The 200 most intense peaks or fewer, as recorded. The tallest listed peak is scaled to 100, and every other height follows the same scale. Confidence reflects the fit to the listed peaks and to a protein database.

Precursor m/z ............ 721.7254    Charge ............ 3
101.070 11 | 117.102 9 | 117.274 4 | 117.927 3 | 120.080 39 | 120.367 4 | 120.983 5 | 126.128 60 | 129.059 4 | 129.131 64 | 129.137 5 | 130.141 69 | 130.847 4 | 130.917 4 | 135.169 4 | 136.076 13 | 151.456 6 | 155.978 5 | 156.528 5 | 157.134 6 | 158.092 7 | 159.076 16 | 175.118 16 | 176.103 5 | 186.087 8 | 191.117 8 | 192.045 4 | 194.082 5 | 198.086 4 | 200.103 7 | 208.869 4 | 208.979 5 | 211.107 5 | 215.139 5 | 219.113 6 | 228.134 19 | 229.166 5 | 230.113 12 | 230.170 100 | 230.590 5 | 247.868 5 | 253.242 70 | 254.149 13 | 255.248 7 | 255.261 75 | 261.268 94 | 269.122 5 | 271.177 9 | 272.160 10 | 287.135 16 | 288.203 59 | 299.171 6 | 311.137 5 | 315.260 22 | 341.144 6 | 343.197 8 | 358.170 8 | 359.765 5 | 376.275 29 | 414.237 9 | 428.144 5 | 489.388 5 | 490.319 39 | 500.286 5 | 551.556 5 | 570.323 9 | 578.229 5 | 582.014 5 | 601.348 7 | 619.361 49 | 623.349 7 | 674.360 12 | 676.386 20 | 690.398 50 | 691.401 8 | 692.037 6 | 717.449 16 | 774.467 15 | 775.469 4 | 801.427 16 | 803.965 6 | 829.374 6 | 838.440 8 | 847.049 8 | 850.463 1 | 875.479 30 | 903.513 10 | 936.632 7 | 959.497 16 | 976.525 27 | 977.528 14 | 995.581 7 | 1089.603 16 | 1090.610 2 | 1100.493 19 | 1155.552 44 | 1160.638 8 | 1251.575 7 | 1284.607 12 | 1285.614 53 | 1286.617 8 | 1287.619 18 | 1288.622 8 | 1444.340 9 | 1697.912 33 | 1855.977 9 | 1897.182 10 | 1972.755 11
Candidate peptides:
  VQASLAANTFAITGQAENK(+229.16) (99%)
PTMs: a TMT 6/10/11-plex tag on K19
Formula: C91[13C]4H156N25[15N]O31
Calculated mass: 2162.1534 Da
Error: +0.4 ppm
Share of listed intensity explained: 45%
Bond coverage: 11 of 18
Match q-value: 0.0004
Neutral mass: 2162.154 Da
Annotated peaks: 101.070 is imm. Q | 120.080 is imm. F | 126.128 is reporter | 129.131 is reporter | 129.137 is reporter | 130.141 is reporter | 211.107 is b2-NH3 | 228.134 is b2 | 230.170 is tag ion | 254.149 is internal ASL-H2O | 269.122 is internal QAS-H2O | 271.177 is a3 | 272.160 is internal ASL | 287.135 is internal QAS | 299.171 is b3 | 343.197 is internal ASLA | 358.170 is internal AANT | 376.275 is y1 | 490.319 is y2 | 570.323 is b6 | 601.348 is y3-H2O | 619.361 is y3 | 623.349 is b7-H2O | 690.398 is y4 | 691.401 is y4 M+1 | 801.427 is y5-NH3 | 838.440 is b9-H2O | 875.479 is y6 | 959.497 is y7-NH3 | 976.525 is y7 | 977.528 is y7 M+1 | 1089.603 is y8 | 1090.610 is y8 M+1 | 1160.638 is y9

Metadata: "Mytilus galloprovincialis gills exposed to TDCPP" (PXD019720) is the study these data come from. Taxonomy: Mytilus galloprovincialis. Recorded for this sample: run type: fraction series; material: gills; mixed conditions: control, solvent control (acetone) and TDCPP 10 µg/L at 7 and 28 days; extract: high pH reversed-phase peptide fraction; fraction: fraction 4. Proteolytic enzyme: trypsin. Measurements were performed with LTQ Orbitrap Elite as the instrument.